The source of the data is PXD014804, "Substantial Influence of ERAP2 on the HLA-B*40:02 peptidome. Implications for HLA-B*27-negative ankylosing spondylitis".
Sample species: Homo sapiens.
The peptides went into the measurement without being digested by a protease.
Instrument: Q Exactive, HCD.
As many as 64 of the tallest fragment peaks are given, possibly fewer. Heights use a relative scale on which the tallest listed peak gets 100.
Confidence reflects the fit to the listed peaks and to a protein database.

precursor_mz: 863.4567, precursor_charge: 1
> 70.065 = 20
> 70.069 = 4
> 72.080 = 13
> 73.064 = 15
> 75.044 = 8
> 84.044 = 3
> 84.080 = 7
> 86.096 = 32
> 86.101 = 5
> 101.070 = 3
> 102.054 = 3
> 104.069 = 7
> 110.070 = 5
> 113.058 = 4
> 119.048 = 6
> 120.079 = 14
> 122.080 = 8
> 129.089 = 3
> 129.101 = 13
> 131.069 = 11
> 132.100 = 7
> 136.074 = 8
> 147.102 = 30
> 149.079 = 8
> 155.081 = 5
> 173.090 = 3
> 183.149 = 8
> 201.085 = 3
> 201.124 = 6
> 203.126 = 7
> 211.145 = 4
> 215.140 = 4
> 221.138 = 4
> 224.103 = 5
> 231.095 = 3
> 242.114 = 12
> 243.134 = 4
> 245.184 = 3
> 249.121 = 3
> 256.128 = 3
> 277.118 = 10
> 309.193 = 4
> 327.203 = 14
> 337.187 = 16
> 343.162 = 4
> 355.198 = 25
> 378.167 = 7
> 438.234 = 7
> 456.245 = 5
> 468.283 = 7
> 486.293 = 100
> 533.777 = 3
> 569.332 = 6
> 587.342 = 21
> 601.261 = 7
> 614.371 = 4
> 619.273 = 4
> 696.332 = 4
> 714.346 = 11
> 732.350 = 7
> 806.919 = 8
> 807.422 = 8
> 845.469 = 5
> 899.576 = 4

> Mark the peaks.
132.10 (y1 +L), 245.18 (y2 +I), 486.29 (y5 +PGS), 587.34 (y6 +T), 277.12 (b2 +FE), 378.17 (b3 +T), 619.27 (b6 +PGS), 732.35 (b7 +I), 468.28 (y5-H2O), 569.33 (y6-H2O), 601.26 (b6-H2O), 714.35 (b7-H2O), 249.12 (a2), 155.08 (int. PG), 201.12 (int. SI), 224.10 (int. PGS-H2O), 231.10 (int. ET), 242.11 (int. PGS), 256.13 (int. TPG), 343.16 (int. TPGS), 355.20 (int. PGSI), 70.07 (imm(P)), 84.04 (imm(E-H2O)), 86.10 (imm(L/I)), 102.05 (imm(E)), 120.08 (imm(F))

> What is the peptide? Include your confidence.
FETPGSIL
Confidence in the match: very likely

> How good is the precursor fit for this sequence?
The expected m/z is 863.4509, making the error +6.7 ppm.

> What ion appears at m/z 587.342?
The ion y6 gives the peak at m/z 587.342; it corresponds to the last 6 residues (TPGSIL), charge 1+.